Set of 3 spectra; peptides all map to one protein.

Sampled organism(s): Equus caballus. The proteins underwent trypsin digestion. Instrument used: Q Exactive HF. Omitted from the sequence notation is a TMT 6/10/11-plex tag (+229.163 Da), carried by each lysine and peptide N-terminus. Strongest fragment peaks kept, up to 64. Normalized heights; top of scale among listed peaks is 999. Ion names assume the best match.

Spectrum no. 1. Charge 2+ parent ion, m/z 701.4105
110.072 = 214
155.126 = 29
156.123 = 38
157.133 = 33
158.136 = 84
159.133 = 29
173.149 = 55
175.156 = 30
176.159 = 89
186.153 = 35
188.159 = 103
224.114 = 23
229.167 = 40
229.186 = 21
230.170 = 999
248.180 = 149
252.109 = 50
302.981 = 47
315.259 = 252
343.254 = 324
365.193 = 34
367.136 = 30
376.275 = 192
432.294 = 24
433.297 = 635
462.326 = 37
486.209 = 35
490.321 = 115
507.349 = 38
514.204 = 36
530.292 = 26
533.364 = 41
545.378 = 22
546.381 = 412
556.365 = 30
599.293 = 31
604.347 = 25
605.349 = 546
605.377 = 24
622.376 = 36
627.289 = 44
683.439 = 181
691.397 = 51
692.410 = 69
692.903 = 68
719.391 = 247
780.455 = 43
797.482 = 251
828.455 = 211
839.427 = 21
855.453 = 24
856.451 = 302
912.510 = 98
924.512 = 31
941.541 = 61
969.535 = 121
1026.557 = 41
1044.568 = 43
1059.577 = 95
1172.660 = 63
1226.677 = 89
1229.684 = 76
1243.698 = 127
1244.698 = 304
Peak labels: [(376.275, "y1"), (433.297, "y2"), (546.381, "y3"), (683.439, "y4"), (797.482, "y5"), (912.510, "y6"), (1059.577, "y7"), (530.292, "y7(2+)"), (343.254, "b1"), (490.321, "b2"), (605.349, "b3"), (719.391, "b4"), (856.451, "b5"), (969.535, "b6"), (1026.557, "b7"), (780.455, "y5-17"), (839.427, "b5-17"), (315.259, "a1"), (462.326, "a2"), (691.397, "a4"), (828.455, "a5"), (941.541, "a6"), (692.410, "precursor-18(2+)"), (692.903, "precursor-17(2+)"), (224.114, "int(NH-28)"), (252.109, "int(NH)"), (365.193, "int(NHL)"), (367.136, "int(DNH)"), (514.204, "int(FDNH)"), (110.072, "immonium H"), (230.170, "cleaved tag")]
What it could be:
- LFDNHLGK 99%

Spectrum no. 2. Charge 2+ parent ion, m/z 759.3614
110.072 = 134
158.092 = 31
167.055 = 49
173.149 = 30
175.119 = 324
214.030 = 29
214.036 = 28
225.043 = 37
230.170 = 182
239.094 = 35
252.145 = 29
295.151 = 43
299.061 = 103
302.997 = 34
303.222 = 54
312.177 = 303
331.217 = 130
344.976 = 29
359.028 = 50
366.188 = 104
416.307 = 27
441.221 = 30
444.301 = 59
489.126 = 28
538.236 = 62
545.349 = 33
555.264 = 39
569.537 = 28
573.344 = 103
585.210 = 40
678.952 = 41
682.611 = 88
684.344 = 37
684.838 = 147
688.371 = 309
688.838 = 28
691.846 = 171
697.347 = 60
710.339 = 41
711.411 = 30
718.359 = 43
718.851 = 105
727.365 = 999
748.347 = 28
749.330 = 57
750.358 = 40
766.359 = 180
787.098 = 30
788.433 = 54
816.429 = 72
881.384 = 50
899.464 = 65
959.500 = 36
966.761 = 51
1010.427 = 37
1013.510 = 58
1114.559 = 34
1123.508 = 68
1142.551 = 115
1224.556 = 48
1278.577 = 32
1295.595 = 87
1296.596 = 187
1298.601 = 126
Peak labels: [(175.119, "y1"), (312.177, "y2"), (441.221, "y3"), (555.264, "y4"), (331.217, "b1"), (444.301, "b2"), (573.344, "b3"), (688.371, "b4"), (816.429, "b5"), (158.092, "y1-17"), (295.151, "y2-17"), (538.236, "y4-17"), (766.359, "y6-64"), (881.384, "y7-64"), (1010.427, "y8-64"), (1123.508, "y9-64"), (899.464, "b6-64"), (1013.510, "b7-64"), (1142.551, "b8-64"), (303.222, "a1"), (416.307, "a2"), (545.349, "a3"), (788.433, "a5"), (727.365, "precursor-64(2+)"), (750.358, "precursor-18(2+)"), (110.072, "immonium H"), (230.170, "cleaved tag")]
What it could be:
- TLEDQM(+15.99)NEHR 99%

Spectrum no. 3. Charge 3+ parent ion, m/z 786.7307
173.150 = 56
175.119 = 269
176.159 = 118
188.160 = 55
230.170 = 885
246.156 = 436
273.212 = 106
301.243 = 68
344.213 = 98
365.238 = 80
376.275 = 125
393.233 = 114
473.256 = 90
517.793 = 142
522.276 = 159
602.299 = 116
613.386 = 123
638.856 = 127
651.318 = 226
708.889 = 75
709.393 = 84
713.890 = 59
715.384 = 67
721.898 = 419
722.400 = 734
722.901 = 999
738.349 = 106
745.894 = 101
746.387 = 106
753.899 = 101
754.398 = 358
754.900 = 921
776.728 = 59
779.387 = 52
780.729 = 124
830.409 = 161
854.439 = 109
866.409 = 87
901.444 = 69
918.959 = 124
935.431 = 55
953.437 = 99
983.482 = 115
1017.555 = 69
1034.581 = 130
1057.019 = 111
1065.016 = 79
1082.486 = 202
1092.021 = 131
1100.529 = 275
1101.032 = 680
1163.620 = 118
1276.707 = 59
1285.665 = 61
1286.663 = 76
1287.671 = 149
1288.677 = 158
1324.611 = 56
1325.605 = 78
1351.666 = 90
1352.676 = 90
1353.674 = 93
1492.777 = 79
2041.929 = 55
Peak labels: [(175.119, "y1"), (246.156, "y2"), (1034.581, "y7"), (517.793, "y7(2+)"), (1163.620, "y8"), (1276.707, "y9"), (638.856, "y9(2+)"), (1492.777, "y11"), (854.439, "y13(2+)"), (918.959, "y14(2+)"), (983.482, "y15(2+)"), (393.233, "b1"), (522.276, "b2"), (651.318, "b3"), (738.349, "b4"), (866.409, "b5"), (953.437, "b6"), (1082.486, "b7"), (1324.611, "b9"), (1057.019, "b14(2+)"), (1017.555, "y7-17"), (935.431, "b6-18"), (365.238, "a1"), (780.729, "precursor-18(3+)"), (230.170, "cleaved tag"), (1325.605, "b9 iso1")]
What it could be:
- YEESQSELESSQKEAR 99%
Another precursor seems to contribute: NEELDAM(+15.99)M(+15.99)K, charge 2, m/z 785.89; its peaks: y1 376.275, b2 473.256, b3 602.299, b4 715.384, b5 830.409, b6 901.444

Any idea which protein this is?
Myosin-7 (MYH7, Q8MJU9).